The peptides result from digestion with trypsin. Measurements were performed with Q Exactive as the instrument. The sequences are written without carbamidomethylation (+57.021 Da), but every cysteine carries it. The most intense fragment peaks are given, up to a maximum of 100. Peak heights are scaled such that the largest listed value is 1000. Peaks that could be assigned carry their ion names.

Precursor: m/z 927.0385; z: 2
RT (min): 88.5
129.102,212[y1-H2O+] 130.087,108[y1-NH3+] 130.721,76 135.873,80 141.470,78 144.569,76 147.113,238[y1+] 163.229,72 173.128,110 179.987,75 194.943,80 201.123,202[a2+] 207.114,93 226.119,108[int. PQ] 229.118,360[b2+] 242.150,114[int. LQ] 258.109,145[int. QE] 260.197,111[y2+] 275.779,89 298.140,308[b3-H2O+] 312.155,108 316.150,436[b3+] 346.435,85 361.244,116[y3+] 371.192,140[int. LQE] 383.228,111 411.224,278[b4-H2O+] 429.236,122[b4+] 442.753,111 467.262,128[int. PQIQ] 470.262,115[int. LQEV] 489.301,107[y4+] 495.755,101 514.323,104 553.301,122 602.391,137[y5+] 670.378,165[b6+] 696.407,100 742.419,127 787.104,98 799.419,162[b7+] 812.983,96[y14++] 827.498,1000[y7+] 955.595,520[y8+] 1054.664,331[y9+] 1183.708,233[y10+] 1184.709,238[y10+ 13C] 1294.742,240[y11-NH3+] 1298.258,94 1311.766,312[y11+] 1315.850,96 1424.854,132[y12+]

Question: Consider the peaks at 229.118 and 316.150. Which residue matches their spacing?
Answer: The match is serine (S): gap 87.032, residue mass 87.032.

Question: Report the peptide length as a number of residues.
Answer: Length: 16 residues.

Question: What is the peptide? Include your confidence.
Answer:
1) VESLLQEVKPQIQTLK [very high]

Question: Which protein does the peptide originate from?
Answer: Proteasome activator complex subunit 1 (psme1, A0A8C4DS45), residues 113 to 128.